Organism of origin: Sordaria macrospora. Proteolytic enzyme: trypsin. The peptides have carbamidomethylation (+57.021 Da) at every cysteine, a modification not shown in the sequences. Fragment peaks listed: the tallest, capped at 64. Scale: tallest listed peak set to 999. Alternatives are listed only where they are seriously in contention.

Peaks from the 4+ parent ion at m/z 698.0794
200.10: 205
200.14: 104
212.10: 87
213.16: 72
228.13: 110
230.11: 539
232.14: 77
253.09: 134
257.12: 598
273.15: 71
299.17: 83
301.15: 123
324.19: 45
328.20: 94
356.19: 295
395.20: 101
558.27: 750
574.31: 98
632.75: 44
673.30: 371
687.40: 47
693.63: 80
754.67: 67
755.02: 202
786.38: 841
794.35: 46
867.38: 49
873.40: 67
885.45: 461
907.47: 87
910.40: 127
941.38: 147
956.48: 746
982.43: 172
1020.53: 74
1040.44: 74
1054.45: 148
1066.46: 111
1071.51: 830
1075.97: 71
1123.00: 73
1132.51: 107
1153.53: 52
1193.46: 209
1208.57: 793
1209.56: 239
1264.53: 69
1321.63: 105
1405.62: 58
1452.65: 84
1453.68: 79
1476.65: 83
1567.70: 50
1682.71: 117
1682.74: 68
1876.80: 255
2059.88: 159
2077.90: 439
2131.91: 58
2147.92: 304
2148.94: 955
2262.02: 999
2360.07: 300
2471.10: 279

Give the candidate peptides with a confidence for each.
1. TAGAQVIANSGHDDMIHDAVLDYYGR (prob. 99%)

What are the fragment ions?
internal QV-CO 200.14, b3-H2O 212.10, internal VI 213.16, internal QV 228.13, b3 230.11, y2 232.14, internal HD 253.09, internal GAQ 257.12, a4 273.15, internal AQV 299.17, b4 301.15, internal GAQV 356.19, y3 395.20, y4 558.27, y5 673.30, y20^3 754.67, y6 786.38, y7 885.45, y8 956.48, y17^2 982.43, y19-NH3^2 1066.46, y9 1071.51, y20-NH3^2 1123.00, y10 1208.57, y13 1567.70, y14 1682.74, y18-H2O 2059.88, y18 2077.90, y19-NH3 2131.91, y19 2148.94, y20 2262.02

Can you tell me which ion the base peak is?
The ion y20 gives the peak at m/z 2262.02; it corresponds to the last 20 residues (IANSGHDDMIHDAVLDYYGR), charge 1+.

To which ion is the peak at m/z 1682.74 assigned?
The ion y14 accounts for m/z 1682.74: the last 14 residues (DDMIHDAVLDYYGR), charge 1+.